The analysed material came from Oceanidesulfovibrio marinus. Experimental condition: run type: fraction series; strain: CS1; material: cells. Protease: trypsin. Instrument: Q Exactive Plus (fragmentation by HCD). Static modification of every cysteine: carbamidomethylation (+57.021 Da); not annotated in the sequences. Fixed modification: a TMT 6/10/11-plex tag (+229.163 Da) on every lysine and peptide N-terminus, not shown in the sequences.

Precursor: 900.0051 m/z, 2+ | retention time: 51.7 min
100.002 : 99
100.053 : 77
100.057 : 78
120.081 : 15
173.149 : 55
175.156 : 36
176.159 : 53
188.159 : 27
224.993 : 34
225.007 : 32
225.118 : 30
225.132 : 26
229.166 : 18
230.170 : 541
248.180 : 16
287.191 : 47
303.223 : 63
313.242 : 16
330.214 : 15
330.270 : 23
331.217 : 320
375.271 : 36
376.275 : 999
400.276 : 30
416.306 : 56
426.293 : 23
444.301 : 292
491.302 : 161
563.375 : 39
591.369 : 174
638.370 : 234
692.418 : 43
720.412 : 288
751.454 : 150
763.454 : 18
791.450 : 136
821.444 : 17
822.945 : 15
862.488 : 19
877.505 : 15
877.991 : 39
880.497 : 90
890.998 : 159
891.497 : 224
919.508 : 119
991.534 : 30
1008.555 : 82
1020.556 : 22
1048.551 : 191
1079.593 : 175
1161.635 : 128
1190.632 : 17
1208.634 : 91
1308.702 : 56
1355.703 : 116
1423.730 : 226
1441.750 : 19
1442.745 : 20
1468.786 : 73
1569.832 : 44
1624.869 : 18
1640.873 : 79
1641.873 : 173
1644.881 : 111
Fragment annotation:
  376.275 y1 +K
  491.302 y2 +D
  638.370 y3 +F
  751.454 y4 +I
  880.497 y5 +E
  1008.555 y6 +Q
  1079.593 y7 +A
  1208.634 y8 +E
  1355.703 y9 +F
  1468.786 y10 +L
  331.217 b1 +T
  444.301 b2 +L
  591.369 b3 +F
  720.412 b4 +E
  791.450 b5 +A
  919.508 b6 +Q
  1048.551 b7 +E
  1161.635 b8 +I
  1308.702 b9 +F
  1423.730 b10 +D
  862.488 y5-H2O
  991.534 y6-NH3
  1190.632 y8-H2O
  426.293 b2-H2O
  303.223 a1
  416.306 a2
  563.375 a3
  692.418 a4
  763.454 a5
  1020.556 a7
  890.998 p-H2O 2+
  891.497 p-NH3 2+
  120.081 immonium F
  230.170 cleaved tag
Candidate sequences: {"TLFEAQEIFDK": "99%"}
Modifications: only the fixed ones
Molecular formula: C78[13C]8H133N15[15N]2O24
Monoisotopic mass: 1797.9918 Da
Source protein: sulfate adenylyltransferase (sat, A0A6P1ZKR7)
Measured neutral mass: 1797.996 Da
Termini: one end was not made by the enzyme